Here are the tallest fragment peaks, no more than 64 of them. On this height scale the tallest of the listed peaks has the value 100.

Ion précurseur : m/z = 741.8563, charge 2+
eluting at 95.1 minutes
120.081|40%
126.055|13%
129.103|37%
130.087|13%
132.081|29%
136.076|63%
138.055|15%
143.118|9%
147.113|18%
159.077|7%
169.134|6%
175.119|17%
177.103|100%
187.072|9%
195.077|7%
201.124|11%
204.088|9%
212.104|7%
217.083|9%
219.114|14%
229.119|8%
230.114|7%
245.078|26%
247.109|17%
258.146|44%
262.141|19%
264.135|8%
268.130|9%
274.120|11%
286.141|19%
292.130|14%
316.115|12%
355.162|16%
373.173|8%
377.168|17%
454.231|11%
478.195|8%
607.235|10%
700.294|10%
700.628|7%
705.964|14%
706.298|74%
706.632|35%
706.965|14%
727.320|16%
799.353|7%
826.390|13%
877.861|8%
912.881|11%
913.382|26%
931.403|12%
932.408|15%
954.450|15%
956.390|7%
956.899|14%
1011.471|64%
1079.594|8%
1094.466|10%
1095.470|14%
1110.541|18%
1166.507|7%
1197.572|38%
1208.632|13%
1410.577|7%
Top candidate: (cam)-DLSVGGAVTQC(cam)YR (confidence 50%); else D(cam)LSVGGAVTQC(cam)YR (confidence 15%)
Too few site-determining ions to place the modification firmly.
Measured neutral mass: 1481.698 Da
Fragment ions (top candidate):
175.119 → y1
727.320 → y5
826.390 → y6
954.450 → y8
1011.471 → y9
1110.541 → y10
1197.572 → y11
286.141 → b2
373.173 → b3
268.130 → b2-H2O
355.162 → b3-H2O
454.231 → b4-H2O
258.146 → a2
136.076 → Imm-Y

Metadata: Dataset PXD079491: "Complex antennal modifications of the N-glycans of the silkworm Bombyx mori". The sample material stems from Bombyx mori. Sample details: extract: HILIC glycopeptide enrichment, trypsin in-solution digest. Cleaved with trypsin. Acquired on Q Exactive HF with HCD.